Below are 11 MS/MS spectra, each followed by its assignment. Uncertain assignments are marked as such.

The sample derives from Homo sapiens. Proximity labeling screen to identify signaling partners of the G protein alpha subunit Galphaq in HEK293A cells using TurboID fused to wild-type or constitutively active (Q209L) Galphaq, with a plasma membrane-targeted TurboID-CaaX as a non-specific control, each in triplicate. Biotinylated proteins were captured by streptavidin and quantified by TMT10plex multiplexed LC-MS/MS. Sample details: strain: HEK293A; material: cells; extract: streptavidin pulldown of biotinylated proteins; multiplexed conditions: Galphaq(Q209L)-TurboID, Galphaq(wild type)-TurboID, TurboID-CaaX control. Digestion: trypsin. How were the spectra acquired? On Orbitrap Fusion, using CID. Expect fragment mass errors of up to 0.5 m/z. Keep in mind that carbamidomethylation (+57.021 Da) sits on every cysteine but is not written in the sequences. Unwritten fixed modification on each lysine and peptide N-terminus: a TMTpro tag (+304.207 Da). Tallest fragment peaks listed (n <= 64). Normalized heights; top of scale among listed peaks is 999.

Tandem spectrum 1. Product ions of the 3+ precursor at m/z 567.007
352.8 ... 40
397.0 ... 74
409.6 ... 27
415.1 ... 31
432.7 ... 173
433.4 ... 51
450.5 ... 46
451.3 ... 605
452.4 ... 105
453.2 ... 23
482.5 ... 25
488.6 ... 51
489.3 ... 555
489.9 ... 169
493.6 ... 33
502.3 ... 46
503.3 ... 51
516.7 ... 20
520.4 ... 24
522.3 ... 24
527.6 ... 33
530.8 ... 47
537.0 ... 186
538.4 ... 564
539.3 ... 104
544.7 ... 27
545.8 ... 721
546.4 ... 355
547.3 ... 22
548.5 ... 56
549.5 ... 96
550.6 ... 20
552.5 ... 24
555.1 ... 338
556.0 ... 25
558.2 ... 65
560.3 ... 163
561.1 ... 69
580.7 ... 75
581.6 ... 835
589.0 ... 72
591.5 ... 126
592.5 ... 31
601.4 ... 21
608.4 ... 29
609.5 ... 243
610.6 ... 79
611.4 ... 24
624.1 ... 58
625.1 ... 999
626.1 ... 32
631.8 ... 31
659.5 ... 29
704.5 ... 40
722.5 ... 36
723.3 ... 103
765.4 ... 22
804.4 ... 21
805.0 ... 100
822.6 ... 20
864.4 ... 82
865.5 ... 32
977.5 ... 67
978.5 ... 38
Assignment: AEMEVLLASK
Chance of being right: 95%
Bond coverage: 6 of 9; Protein: Plectin (PLEC, Q15149); Residues: 1899-1908
Peak assignments:
m/z 432.7: b5++
m/z 451.3: y1
m/z 452.4: y1 13C
m/z 489.3: b6++
m/z 520.4: y2-H2O
m/z 537.0: b7-H2O++
m/z 538.4: y2
m/z 539.3: y2 13C
m/z 545.8: b7++
m/z 581.6: b8++
m/z 591.5: y3-H2O
m/z 592.5: y3-H2O 13C
m/z 608.4: a3
m/z 609.5: y3
m/z 610.6: y3 13C
m/z 625.1: b9++
m/z 722.5: y4
m/z 765.4: b4
m/z 864.4: b5
m/z 865.5: b5 13C
m/z 977.5: b6
m/z 978.5: b6 13C

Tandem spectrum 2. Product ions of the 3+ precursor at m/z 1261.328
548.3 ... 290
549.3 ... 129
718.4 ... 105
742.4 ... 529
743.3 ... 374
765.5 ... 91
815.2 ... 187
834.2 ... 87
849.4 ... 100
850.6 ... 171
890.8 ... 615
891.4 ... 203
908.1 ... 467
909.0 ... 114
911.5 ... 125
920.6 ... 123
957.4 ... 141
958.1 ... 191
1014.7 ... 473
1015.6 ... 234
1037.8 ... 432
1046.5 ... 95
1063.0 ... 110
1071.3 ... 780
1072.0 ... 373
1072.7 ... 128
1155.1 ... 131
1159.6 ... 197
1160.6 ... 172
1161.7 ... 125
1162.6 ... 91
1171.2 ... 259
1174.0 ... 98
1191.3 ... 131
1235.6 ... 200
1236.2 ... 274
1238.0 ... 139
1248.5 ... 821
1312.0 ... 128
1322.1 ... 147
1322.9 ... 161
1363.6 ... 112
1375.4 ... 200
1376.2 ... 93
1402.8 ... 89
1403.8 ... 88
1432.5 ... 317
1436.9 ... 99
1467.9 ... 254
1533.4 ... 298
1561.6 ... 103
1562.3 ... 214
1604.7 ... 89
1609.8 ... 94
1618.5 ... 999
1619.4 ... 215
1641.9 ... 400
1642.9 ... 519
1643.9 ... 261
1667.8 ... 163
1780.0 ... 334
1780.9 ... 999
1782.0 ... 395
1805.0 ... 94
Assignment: LQVEHPCTEMVADVNLPAAQLQIAMGIPLYR
Chance of being right: 99%
Bond coverage: 15 of 30; Protein: Acetyl-CoA carboxylase 1 (ACACA, Q13085); Residues: 442-472
Peak assignments:
m/z 548.3: y4
m/z 549.3: y4 13C
m/z 718.4: y6
m/z 765.5: b10++
m/z 815.2: b11++
m/z 849.4: y7
m/z 850.6: b12++
m/z 908.1: b13++
m/z 911.5: b5
m/z 920.6: y8
m/z 1014.7: b15++
m/z 1071.3: b16++
m/z 1155.1: b18++
m/z 1375.4: b22++
m/z 1402.8: y12
m/z 1403.8: y12 13C
m/z 1561.6: b26++
m/z 1641.9: y15

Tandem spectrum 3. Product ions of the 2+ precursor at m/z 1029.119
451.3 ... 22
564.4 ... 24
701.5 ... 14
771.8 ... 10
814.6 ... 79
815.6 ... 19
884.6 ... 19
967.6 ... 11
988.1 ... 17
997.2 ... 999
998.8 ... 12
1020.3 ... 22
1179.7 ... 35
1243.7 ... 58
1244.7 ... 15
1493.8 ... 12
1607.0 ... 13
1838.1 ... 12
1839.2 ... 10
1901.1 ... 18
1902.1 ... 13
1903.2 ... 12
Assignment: FKM(ox)PDLHLK
Chance of being right: 90%
Bond coverage: 5 of 8; Protein: Neuroblast differentiation-associated protein AHNAK (AHNAK, Q09666)
Peak assignments:
m/z 451.3: y1
m/z 564.4: y2
m/z 701.5: y3
m/z 814.6: y4
m/z 815.6: y4 13C
m/z 884.6: b2
m/z 1020.3: prec-H2O++
m/z 1243.7: b5
m/z 1244.7: b5 13C
m/z 1493.8: b7
m/z 1607.0: b8

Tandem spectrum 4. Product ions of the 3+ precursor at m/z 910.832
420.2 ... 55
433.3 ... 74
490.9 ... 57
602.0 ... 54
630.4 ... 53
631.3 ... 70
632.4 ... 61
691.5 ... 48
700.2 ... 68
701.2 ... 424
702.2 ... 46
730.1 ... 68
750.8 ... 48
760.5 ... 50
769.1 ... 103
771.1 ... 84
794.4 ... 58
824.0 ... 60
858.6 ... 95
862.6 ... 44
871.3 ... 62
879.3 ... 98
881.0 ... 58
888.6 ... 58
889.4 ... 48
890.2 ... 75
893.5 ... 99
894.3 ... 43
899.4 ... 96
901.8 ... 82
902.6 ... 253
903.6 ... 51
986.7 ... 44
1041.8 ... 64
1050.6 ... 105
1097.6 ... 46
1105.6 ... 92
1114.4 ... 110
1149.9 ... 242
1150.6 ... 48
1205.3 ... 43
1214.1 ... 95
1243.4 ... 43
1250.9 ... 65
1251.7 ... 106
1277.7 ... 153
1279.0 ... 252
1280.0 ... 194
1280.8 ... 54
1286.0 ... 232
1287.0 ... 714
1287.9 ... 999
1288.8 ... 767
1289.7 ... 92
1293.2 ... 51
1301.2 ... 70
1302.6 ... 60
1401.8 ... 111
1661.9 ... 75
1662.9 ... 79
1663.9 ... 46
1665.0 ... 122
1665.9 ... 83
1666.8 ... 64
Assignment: QAQQQQQQQQGSRPPGLSK
Chance of being right: 90%
Bond coverage: 8 of 18; Protein: MAX gene-associated protein (MGA, Q8IWI9); Residues: 972-990
Peak assignments:
m/z 602.0: y9++
m/z 691.5: y4-NH3
m/z 701.2: b9++
m/z 730.1: y11++
m/z 760.5: b4
m/z 888.6: b5
m/z 902.6: y6
m/z 903.6: y6 13C
m/z 1114.4: y17++
m/z 1149.9: y18++

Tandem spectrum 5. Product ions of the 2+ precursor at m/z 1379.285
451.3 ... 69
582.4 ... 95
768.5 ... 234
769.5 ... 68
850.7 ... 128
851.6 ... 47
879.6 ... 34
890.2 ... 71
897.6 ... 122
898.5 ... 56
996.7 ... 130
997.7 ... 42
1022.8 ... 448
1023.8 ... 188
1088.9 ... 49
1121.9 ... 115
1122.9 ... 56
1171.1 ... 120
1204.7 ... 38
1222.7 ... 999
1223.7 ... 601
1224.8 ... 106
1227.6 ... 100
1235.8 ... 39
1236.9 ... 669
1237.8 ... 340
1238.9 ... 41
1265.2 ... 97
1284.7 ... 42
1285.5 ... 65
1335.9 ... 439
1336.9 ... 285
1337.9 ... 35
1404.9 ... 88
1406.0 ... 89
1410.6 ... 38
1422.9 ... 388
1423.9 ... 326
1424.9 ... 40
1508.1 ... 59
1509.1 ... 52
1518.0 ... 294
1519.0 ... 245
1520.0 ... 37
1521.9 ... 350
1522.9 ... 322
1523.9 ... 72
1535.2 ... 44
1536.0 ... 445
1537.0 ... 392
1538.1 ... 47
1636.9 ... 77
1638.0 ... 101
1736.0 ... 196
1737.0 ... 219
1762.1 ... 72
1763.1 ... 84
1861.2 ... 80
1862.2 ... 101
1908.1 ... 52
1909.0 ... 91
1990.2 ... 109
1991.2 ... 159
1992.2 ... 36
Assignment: LKGDVDVSLPEVEGEMK
Chance of being right: 99%
Bond coverage: 11 of 16; Protein: Neuroblast differentiation-associated protein AHNAK (AHNAK, Q09666); Residues: 1337-1353
Peak assignments:
m/z 451.3: y1
m/z 582.4: y2
m/z 768.5: y4
m/z 769.5: y4 13C
m/z 850.7: b2
m/z 851.6: b2 13C
m/z 879.6: y5-H2O
m/z 897.6: y5
m/z 898.5: y5 13C
m/z 996.7: y6
m/z 997.7: y6 13C
m/z 1022.8: b4
m/z 1023.8: b4 13C
m/z 1088.9: b15++
m/z 1121.9: b5
m/z 1122.9: b5 13C
m/z 1171.1: y16++
m/z 1204.7: y8-H2O
m/z 1222.7: y8
m/z 1223.7: y8 13C
m/z 1236.9: b6
m/z 1237.8: b6 13C
m/z 1335.9: b7 or y9
m/z 1404.9: b8-H2O
m/z 1406.0: b8-NH3
m/z 1422.9: y10 or b8
m/z 1508.1: a9
m/z 1518.0: b9-H2O
m/z 1521.9: y11
m/z 1522.9: y11 13C
m/z 1536.0: b9
m/z 1537.0: b9 13C
m/z 1636.9: y12
m/z 1736.0: y13
m/z 1737.0: y13 13C
m/z 1762.1: b11
m/z 1763.1: b11 13C
m/z 1861.2: b12
m/z 1862.2: b12 13C
m/z 1908.1: y15
m/z 1990.2: b13
m/z 1991.2: b13 13C

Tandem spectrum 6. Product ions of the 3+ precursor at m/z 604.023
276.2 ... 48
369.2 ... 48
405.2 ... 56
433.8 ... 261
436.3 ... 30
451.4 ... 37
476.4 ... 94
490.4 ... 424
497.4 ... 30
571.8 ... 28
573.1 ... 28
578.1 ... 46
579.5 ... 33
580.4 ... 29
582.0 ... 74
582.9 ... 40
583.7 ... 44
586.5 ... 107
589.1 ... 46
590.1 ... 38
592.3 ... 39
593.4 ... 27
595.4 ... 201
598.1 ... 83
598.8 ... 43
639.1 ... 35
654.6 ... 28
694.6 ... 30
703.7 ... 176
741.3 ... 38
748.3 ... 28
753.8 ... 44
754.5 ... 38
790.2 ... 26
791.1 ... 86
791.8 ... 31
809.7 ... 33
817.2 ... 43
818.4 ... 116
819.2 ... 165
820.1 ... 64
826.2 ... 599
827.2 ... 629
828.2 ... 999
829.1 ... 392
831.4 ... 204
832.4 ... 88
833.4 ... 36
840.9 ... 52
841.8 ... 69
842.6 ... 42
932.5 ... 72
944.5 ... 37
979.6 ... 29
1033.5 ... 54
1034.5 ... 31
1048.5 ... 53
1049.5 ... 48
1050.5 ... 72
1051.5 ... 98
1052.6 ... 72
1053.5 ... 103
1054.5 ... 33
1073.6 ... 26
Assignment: KEIPLSETER
Chance of being right: 95%
Bond coverage: 7 of 9; Protein: Golgin subfamily B member 1 (GOLGB1, Q14789); Residues: 1025-1034
Peak assignments:
m/z 405.2: y3
m/z 433.8: b2++
m/z 490.4: b3++
m/z 586.5: b5-H2O++
m/z 595.4: b5++
m/z 598.1: prec-H2O+++
m/z 639.1: b6++
m/z 703.7: b7++
m/z 818.4: b9++
m/z 831.4: y7
m/z 832.4: y7 13C
m/z 944.5: y8
m/z 979.6: b3
m/z 1073.6: y9

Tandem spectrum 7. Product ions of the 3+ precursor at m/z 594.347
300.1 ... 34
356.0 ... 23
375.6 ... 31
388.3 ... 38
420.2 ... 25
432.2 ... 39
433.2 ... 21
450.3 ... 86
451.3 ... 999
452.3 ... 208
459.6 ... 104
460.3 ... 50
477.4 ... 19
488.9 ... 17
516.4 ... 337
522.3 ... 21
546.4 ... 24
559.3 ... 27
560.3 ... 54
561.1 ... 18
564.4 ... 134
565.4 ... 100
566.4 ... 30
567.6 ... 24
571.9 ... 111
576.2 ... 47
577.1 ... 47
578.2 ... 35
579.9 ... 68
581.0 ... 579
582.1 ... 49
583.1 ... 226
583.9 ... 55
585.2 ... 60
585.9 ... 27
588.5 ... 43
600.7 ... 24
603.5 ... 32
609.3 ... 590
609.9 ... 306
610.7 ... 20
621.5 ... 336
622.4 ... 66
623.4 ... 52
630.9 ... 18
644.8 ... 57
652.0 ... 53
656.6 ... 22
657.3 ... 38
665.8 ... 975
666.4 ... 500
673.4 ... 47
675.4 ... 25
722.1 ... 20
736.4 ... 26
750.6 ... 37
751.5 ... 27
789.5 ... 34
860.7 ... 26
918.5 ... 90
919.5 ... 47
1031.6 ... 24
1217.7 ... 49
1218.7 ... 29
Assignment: QLENELEGLK
Chance of being right: 90%
Bond coverage: 8 of 9
Peak assignments:
m/z 451.3: y1
m/z 452.3: y1 13C
m/z 459.6: b5++
m/z 516.4: b6++
m/z 546.4: b2
m/z 564.4: y2
m/z 571.9: b7-H2O++
m/z 581.0: b7++
m/z 603.5: y3-H2O
m/z 609.3: b8++
m/z 621.5: y3
m/z 622.4: y3 13C
m/z 665.8: b9++
m/z 675.4: b3
m/z 750.6: y4
m/z 789.5: b4
m/z 918.5: b5
m/z 919.5: b5 13C
m/z 1031.6: b6
m/z 1217.7: b8
m/z 1218.7: b8 13C

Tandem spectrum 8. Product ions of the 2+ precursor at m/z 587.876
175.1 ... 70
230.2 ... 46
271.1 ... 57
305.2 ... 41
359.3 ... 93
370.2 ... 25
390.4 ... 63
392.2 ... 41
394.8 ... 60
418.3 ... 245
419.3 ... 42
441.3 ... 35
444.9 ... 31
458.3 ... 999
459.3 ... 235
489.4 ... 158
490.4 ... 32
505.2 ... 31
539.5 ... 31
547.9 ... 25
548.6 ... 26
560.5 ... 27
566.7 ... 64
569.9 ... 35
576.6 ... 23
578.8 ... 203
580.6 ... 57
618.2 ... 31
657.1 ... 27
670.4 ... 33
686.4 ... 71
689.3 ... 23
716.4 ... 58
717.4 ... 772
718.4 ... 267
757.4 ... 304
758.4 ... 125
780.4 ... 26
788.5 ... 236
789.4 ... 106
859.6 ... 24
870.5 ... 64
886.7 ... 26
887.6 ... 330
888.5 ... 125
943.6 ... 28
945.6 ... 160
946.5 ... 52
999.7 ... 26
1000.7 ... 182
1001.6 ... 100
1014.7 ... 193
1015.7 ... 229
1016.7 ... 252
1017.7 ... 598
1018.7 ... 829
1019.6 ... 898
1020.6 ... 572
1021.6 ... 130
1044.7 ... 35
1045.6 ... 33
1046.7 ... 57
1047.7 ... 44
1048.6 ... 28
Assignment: LAVEAVLR
Chance of being right: 85%
Bond coverage: 6 of 7; Protein: T-complex protein 1 subunit beta (CCT2, P78371); Residues: 182-189
Peak assignments:
m/z 175.1: y1
m/z 271.1: y2-NH3
m/z 390.4: a1
m/z 418.3: b1
m/z 419.3: b1 13C
m/z 441.3: y4-NH3
m/z 458.3: y4
m/z 459.3: y4 13C
m/z 489.4: b2
m/z 490.4: b2 13C
m/z 560.5: a3
m/z 578.8: prec-H2O++
m/z 686.4: y6
m/z 717.4: b4
m/z 718.4: b4 13C
m/z 757.4: y7
m/z 758.4: y7 13C
m/z 788.5: b5
m/z 789.4: b5 13C
m/z 859.6: a6
m/z 887.6: b6
m/z 888.5: b6 13C
m/z 1000.7: b7
m/z 1001.6: b7 13C

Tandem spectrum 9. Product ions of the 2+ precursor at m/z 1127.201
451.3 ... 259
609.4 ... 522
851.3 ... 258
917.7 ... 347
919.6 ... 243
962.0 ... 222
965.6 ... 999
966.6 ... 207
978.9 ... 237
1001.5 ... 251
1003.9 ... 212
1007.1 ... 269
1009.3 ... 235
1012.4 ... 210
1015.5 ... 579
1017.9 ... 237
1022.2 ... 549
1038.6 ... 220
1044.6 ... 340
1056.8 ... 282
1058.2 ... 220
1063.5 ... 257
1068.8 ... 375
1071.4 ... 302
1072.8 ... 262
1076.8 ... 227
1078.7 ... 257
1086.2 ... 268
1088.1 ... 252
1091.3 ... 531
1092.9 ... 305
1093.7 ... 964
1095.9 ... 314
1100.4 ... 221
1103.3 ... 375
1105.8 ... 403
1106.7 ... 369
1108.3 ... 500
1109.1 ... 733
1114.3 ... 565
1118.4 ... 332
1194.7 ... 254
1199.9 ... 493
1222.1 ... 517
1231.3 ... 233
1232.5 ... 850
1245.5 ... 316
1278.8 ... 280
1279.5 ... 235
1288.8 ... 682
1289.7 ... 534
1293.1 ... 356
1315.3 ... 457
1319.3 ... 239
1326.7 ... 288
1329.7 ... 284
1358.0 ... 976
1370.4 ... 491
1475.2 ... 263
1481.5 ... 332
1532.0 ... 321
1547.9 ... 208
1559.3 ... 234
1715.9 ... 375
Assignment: DLKPENLLLASK
Chance of being right: 55%
Peak assignments:
m/z 451.3: y1
m/z 609.4: y3
m/z 917.7: y11++
m/z 965.6: b3
m/z 966.6: b3 13C
m/z 1044.6: b4-H2O
m/z 1118.4: prec-H2O++
m/z 1288.8: y9
m/z 1289.7: y9 13C
m/z 1532.0: b8
m/z 1715.9: b10

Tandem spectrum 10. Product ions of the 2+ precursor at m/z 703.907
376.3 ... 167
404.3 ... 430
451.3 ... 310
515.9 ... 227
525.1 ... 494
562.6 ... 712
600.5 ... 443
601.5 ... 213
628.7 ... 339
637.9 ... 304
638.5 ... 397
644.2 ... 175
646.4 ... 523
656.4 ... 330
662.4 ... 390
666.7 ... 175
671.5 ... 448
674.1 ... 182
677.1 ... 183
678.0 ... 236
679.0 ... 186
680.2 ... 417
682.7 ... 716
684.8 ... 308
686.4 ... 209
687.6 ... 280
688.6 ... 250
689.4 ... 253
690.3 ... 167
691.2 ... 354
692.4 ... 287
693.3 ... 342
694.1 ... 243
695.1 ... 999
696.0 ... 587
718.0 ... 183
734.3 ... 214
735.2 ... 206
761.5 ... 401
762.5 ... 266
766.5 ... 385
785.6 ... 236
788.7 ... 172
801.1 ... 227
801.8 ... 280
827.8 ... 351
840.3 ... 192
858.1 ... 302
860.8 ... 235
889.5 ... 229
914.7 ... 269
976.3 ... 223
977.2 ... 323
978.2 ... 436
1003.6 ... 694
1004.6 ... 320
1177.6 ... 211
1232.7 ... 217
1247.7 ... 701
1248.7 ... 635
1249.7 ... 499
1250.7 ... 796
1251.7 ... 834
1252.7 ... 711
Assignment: VNQPASFAIR
Chance of being right: 65%
Peak assignments:
m/z 376.3: a1
m/z 404.3: b1
m/z 646.4: b3
m/z 695.1: prec-H2O++
m/z 761.5: y7
m/z 889.5: y8
m/z 1003.6: y9
m/z 1004.6: y9 13C
m/z 1232.7: b9

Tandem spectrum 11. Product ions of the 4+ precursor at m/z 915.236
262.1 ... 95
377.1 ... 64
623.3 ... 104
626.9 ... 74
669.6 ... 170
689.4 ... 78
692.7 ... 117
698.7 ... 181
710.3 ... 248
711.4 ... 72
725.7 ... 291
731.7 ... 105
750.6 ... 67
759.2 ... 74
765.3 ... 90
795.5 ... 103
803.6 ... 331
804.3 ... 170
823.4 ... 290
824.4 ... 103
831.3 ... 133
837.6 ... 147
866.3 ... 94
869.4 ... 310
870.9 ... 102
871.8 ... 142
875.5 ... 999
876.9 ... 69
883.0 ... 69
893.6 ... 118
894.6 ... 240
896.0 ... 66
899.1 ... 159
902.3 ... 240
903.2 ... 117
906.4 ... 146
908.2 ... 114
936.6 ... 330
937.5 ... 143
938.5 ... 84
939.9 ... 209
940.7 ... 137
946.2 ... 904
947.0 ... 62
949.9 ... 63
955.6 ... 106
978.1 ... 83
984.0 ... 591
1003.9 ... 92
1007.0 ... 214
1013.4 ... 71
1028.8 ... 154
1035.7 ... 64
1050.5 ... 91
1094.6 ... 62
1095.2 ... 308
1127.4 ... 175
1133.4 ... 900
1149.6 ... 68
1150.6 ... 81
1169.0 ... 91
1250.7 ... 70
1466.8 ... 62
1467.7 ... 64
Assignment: AGHQHTWQAGSTHQLPAAAAGLAGPRASTAK
Chance of being right: 55%
Peak assignments:
m/z 623.3: y3
m/z 710.3: y4
m/z 711.4: y4 13C
m/z 803.6: y23+++
m/z 875.5: b24+++
m/z 936.6: b6
m/z 978.1: y18++
m/z 984.0: b27+++
m/z 1094.6: a7
m/z 1095.2: y30+++
m/z 1169.0: y22++
m/z 1250.7: b8